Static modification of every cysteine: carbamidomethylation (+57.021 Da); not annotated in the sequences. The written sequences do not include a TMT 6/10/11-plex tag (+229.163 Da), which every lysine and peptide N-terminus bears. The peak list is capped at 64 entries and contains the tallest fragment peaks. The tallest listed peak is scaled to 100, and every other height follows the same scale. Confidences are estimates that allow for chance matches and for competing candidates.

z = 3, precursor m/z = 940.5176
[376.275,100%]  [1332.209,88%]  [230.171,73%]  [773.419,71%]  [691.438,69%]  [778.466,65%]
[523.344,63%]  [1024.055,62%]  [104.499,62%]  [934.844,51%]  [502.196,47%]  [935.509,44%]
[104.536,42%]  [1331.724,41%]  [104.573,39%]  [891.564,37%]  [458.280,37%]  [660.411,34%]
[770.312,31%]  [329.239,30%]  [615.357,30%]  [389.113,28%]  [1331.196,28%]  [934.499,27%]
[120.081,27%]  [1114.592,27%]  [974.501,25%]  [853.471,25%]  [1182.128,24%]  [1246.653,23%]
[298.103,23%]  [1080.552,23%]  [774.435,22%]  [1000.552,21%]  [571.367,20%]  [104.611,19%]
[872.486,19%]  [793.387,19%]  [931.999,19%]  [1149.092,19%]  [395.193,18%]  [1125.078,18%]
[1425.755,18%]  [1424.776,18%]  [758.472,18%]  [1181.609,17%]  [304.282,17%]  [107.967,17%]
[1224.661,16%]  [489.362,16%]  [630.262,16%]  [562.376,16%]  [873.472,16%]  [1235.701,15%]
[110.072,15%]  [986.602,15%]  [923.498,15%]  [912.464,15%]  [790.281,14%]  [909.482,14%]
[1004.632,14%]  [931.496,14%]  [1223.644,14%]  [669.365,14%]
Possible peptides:
1) VELSDVQNPAISISENVLHFK plus a sodium ion in place of a proton (+21.982 Da), site not determined	0.90
Protein's organism: Rattus norvegicus
Annotation:
mz,ion
110.072,imm(H)
120.081,imm(F)
230.171,tag ion
329.239,b1+
376.275,y1+
458.280,b2+
523.344,y2+
571.367,b3+
660.411,y3+
669.365,y9++
773.419,b5+
853.471,y13++
872.486,b6+
934.499,prec-H2O+++
934.844,prec-NH3+++
986.602,y6+
1000.552,b7+
1024.055,y16++
1114.592,b8+
1125.078,y18++
1149.092,b19++
1181.609,y19++
1224.661,y8+
1424.776,y10+

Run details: The origin of the sample is Rattus norvegicus. Sample details: material: adenohypophysis; multiplexed conditions: negative control and GnRH (gonadorelin) treated. The protein sample was treated with trypsin for digestion. Acquisition: HCD on Q Exactive HF.